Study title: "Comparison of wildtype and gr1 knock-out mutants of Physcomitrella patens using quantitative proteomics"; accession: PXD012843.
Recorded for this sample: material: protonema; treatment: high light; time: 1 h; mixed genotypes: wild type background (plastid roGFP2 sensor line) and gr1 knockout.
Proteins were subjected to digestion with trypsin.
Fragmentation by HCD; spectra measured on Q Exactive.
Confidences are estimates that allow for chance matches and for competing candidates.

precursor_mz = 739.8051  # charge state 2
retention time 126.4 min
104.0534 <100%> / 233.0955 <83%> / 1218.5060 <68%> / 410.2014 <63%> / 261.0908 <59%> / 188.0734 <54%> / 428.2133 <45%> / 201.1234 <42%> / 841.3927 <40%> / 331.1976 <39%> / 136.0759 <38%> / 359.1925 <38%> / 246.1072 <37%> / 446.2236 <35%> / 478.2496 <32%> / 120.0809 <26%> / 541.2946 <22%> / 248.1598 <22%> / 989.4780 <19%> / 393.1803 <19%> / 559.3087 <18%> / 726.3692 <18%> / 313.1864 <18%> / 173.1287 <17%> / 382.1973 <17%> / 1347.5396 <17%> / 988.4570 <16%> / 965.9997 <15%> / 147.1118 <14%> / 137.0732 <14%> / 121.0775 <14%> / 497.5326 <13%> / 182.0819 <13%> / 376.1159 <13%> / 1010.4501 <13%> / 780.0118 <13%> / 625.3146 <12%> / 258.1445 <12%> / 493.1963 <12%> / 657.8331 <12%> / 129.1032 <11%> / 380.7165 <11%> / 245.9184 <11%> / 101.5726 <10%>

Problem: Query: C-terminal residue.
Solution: It is lysine (K).

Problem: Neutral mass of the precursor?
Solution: 1477.596 Da, where the mass equals 2 times (m/z − 1.00728).

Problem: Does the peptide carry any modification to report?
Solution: No, nothing to report.

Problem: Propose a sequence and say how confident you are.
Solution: {"MEDDFDTFTETK": "firm"}

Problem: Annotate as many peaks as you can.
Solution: 147.1118 is y1, 248.1598 is y2, 478.2496 is y4, 625.3146 is y5, 726.3692 is y6, 841.3927 is y7, 988.4570 is y8, 1218.5060 is y10, 1347.5396 is y11, 261.0908 is b2, 376.1159 is b3, 129.1032 is y1-H2O, 359.1925 is y3-H2O, 233.0955 is a2, 104.0534 is imm(M), 120.0809 is imm(F)

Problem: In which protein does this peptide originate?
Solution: UspA domain-containing protein (LOC112294056, A0A2K1J435), residues 81 to 92.